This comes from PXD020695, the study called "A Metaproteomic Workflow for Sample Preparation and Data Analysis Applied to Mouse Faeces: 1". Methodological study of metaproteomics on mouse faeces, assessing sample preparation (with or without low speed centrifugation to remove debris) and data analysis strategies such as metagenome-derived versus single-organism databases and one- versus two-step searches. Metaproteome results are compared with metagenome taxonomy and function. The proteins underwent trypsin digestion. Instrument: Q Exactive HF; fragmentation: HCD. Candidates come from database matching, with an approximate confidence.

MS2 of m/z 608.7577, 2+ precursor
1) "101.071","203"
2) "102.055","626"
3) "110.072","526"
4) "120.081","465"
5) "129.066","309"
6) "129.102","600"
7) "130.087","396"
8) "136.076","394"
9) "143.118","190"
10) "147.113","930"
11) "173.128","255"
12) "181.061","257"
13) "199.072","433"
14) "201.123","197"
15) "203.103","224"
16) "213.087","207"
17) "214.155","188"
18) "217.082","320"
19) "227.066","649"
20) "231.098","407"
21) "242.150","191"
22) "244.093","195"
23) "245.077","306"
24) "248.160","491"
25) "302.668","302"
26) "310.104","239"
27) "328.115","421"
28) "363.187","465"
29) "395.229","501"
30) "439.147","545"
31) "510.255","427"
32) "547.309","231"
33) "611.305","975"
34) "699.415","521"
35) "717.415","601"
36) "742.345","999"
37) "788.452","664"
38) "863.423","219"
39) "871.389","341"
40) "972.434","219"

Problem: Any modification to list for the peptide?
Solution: Nope.

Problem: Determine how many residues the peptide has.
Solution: 10 residues in total.

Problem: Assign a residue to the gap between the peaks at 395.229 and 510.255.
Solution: The two peaks differ by 115.026; this matches aspartate (D), residue mass 115.027.

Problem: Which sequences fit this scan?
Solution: EDTEMTDFTK
ID confidence: high

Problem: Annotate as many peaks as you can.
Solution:
ion	m/z
a1	102.055
imm. F	120.081
y1-H2O	129.102
y1-NH3	130.087
y1	147.113
internal TE-CO	203.103
internal TE-H2O	213.087
a2	217.082
b2-H2O	227.066
internal TE	231.098
b2	245.077
y2	248.160
b3-H2O	328.115
y3	395.229
y4	510.255
y5	611.305
y6	742.345
y7	871.389
y8	972.434
Likely also present: AGDDAAGLAISEK (2+, m/z 609.31): b2 129.066, b3 244.093, y3 363.187, y5 547.309, y7 717.415, y8 788.452